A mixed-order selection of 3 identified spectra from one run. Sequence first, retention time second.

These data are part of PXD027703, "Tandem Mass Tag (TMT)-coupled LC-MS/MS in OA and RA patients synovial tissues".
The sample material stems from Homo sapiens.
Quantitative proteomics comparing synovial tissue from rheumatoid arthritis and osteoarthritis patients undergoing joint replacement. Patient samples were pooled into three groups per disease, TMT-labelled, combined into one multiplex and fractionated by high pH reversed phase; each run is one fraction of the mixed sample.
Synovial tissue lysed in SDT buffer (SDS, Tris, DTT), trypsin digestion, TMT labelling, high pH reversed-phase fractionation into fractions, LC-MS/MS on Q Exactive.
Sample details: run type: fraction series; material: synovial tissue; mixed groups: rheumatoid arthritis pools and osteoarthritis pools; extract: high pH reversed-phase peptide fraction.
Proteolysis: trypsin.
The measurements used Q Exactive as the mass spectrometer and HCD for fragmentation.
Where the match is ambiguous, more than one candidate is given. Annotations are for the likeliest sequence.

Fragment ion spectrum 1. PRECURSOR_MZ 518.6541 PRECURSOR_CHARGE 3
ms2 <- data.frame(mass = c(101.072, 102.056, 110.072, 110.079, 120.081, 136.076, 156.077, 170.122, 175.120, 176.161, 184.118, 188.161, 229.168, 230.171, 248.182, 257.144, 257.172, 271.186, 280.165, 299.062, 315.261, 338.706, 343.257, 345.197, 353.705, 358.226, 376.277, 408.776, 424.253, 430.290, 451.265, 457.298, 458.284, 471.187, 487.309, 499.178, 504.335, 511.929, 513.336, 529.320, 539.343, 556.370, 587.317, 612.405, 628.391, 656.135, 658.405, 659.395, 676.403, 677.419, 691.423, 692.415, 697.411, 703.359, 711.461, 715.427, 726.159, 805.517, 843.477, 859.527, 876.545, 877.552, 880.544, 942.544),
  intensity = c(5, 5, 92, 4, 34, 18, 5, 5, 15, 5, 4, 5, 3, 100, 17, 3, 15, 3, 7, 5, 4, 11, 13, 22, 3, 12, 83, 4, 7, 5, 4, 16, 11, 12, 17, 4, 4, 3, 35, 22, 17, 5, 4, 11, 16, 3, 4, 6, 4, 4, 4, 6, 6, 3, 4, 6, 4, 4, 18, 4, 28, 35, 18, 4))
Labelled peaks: 376.277 y1, 513.336 y2, 257.172 y2 2+, 612.405 y3, 711.461 y4, 345.197 b1, 458.284 b2, 529.320 b3, 628.391 b4, 715.427 b5, 843.477 b6, 942.544 b7, 697.411 b5-H2O, 430.290 a2, 101.072 immonium Q, 110.072 immonium H, 230.171 whole tag
Top candidate: [TMT6plex]-N[Deamidated]LAVSQVVHK[TMT6plex]
Probability correct: 0.99
RT: 29.1 min

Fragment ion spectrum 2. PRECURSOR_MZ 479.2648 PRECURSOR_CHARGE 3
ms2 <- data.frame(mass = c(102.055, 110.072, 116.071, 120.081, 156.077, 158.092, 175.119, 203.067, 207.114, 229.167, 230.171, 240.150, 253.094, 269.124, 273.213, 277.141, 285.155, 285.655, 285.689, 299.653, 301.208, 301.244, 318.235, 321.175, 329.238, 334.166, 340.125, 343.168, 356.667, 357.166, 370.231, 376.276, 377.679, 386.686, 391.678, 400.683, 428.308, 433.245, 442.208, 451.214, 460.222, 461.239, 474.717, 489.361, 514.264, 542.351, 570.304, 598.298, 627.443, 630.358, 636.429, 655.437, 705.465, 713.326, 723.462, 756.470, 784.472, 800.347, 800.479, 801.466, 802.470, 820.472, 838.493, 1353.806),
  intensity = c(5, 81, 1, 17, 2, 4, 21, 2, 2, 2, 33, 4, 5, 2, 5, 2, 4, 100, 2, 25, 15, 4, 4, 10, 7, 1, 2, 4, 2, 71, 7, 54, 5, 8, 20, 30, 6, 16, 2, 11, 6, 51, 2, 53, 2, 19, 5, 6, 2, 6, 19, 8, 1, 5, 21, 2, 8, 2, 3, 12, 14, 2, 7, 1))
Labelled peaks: 376.276 y1, 489.361 y2, 636.429 y3, 723.462 y4, 838.493 y5, 301.208 b1, 461.239 b2, 598.298 b3, 299.653 b3 2+, 713.326 b4, 357.166 b4 2+, 400.683 b5 2+, 820.472 y5-H2O, 391.678 b5-H2O 2+, 273.213 a1, 433.245 a2, 570.304 a3, 203.067 int. DS, 253.094 int. HD, 340.125 int. HDS, 110.072 immonium H, 120.081 immonium F, 230.171 whole tag
Top candidate: [TMT6plex]-AC[Carbamidomethyl]HDSFLK[TMT6plex]
Probability correct: 0.99
RT: 23.1 min

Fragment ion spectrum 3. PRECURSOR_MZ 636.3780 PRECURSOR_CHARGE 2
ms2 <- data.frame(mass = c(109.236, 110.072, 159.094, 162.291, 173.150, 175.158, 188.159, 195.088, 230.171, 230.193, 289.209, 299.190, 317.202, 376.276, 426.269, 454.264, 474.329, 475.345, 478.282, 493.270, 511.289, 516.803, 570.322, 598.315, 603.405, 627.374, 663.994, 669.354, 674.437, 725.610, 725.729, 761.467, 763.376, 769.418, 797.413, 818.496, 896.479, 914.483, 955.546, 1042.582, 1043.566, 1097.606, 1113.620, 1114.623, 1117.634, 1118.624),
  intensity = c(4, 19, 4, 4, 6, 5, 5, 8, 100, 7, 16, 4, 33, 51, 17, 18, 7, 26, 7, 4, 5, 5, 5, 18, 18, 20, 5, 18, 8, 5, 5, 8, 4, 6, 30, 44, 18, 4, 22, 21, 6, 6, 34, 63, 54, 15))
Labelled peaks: 376.276 y1, 475.345 y2, 603.405 y3, 674.437 y4, 761.467 y5, 818.496 y6, 955.546 y7, 478.282 y7 2+, 317.202 b1, 454.264 b2, 511.289 b3, 598.315 b4, 669.354 b5, 797.413 b6, 896.479 b7, 493.270 b3-H2O, 289.209 a1, 426.269 a2, 570.322 a4, 769.418 a6, 627.374 precursor-H2O 2+, 195.088 int. HG, 110.072 immonium H, 230.171 whole tag
Top candidate: [TMT6plex]-SHGSAQVK[TMT6plex]
Probability correct: 0.99
RT: 10.9 min